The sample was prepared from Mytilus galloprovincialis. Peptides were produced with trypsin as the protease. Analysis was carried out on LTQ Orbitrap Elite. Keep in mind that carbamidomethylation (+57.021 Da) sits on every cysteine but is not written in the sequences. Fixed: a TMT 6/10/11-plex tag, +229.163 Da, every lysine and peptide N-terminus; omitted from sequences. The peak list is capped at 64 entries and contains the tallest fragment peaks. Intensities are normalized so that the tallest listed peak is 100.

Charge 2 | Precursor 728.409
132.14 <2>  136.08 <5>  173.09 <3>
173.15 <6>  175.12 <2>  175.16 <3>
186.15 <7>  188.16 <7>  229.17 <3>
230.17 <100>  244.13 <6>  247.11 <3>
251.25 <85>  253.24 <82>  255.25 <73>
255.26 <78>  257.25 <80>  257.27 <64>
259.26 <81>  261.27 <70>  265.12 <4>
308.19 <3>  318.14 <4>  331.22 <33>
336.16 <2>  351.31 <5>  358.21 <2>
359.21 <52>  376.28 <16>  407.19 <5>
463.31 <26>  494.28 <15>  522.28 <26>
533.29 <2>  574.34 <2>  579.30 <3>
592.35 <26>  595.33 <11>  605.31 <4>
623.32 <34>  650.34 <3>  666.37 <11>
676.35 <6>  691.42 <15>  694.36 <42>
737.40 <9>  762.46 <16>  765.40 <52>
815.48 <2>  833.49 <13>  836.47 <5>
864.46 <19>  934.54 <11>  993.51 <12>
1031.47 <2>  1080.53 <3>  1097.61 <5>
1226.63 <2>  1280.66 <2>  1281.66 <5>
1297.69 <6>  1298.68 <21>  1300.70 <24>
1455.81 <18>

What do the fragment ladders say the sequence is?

The precursor has m/z 728.409 and charge 2+, which gives a neutral mass of 1454.803 Da.

From a start of water plus a proton (19.018), the y ions read from the C-terminal end:
y1 376.28: +357.26 = K(+229.16)
y2 463.31: +87.03 = S
y3 592.35: +129.04 = E
y4 691.42: +99.07 = V
y5 762.46: +71.04 = A
y6 833.49: +71.03 = A
y7 934.54: +101.05 = T
y8 1097.61: +163.07 = Y
Remainder from the last y ion to MH+: 358.20 = E with the terminal +229.16

b ions read from the N-terminal end; the starting point is a proton (1.007):
b1 359.21: +358.20 = E with the terminal +229.16
b2 522.28: +163.07 = Y
b3 623.32: +101.04 = T
b4 694.36: +71.04 = A
b5 765.40: +71.04 = A
b6 864.46: +99.06 = V
b7 993.51: +129.05 = E
Mass difference, last b ion to MH+ minus H2O: 444.29 = a gap that fits K(+229.16) + S (order open)

Calculated mass 1454.802 Da; matched peptide EYTAAVESK.

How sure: 0.99
Ion assignments:
  136.08 imm. Y
  230.17 cleaved tag
  244.13 int. TAA
  318.14 int. YTA-18
  331.22 a(1)
  336.16 int. YTA
  359.21 b(1)
  376.28 y(1)
  407.19 int. YTAA
  463.31 y(2)
  494.28 a(2)
  522.28 b(2)
  574.34 y(3)-18
  592.35 y(3)
  595.33 a(3)
  605.31 b(3)-18
  623.32 b(3)
  666.37 a(4)
  676.35 b(4)-18
  691.42 y(4)
  694.36 b(4)
  737.40 a(5)
  762.46 y(5)
  765.40 b(5)
  815.48 y(6)-18
  833.49 y(6)
  836.47 a(6)
  864.46 b(6)
  934.54 y(7)
  993.51 b(7)
  1097.61 y(8)
  1455.81 prec